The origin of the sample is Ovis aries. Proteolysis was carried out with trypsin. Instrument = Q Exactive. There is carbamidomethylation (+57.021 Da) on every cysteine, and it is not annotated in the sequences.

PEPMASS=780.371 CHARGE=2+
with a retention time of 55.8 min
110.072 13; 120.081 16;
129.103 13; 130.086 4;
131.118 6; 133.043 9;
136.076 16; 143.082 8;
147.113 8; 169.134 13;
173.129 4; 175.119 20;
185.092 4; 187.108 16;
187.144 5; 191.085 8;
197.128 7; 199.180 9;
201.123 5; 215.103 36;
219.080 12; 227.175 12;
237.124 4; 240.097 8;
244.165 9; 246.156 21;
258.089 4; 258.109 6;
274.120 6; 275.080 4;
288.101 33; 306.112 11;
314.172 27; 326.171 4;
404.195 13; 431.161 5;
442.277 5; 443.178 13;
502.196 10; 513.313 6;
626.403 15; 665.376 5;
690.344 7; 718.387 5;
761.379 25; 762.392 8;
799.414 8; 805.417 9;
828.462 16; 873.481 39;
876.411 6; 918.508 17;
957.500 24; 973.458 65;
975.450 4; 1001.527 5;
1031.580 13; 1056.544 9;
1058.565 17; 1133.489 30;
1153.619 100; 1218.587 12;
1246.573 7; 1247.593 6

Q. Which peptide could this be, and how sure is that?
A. {"DVVICPDASLEDAR": "firm"}

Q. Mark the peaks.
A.
- y1, 175.119
- y2, 246.156
- y6, 690.344
- y7, 761.379
- y8, 876.411
- y9, 973.458
- y10, 1133.489
- y11, 1246.573
- b2, 215.103
- b3, 314.172
- a2, 187.108
- immonium C(cam), 133.043

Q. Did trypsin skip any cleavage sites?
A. The peptide contains none.

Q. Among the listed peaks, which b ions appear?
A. b2 and b3.

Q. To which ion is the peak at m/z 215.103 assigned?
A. Identity of m/z 215.103: b2 - the first 2 residues (DV), charge 1+.

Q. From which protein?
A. Parkinsonism associated deglycase (PARK7, A0AC11EVT1), residues 64 to 77; the same sequence is also encoded elsewhere (other genes: 1).